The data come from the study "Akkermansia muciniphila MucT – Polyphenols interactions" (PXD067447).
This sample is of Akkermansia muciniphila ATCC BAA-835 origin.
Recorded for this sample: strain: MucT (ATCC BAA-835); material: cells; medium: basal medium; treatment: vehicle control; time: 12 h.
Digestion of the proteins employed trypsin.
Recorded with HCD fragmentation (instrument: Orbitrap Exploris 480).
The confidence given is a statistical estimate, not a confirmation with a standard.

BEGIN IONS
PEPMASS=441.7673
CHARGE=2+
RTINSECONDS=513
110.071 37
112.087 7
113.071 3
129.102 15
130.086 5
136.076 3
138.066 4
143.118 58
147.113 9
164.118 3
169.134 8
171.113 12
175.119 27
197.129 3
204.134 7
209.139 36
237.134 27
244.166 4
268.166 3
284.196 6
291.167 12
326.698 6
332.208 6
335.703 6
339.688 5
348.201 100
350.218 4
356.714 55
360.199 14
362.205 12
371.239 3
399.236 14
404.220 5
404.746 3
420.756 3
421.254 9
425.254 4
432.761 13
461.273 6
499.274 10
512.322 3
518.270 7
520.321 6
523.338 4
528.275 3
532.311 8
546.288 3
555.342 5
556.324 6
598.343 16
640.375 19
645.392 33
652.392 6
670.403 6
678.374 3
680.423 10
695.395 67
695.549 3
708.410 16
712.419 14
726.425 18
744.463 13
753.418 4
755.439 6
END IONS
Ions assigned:
imm. H	110.07
y1-H2O	129.10
y1-NH3	130.09
y1	147.11
y2	204.13
a2	209.14
b2	237.13
int(VIA)	284.20
y3	291.17
b3-H2O	332.21
b3	350.22
y4	362.21
b4	421.25
y5	461.27
b5	520.32
y6	532.31
y7	645.39
y8	744.46
ID: HVIAVASGK isolated at M+1
Est. probability: 90%
Other candidates: none in contention
Modifications: none; Molecular formula: C39H68N12O11; Bond coverage: 8 of 8; Observed mass: 881.520 Da (M+1 peak); Stretches of unproven order: none
Probably co-isolated: GLPVRGQR [z=2] - b2 171.11, y1 175.12, b3 268.17, y3 360.20, b5 523.34, b7 708.41, y6 712.42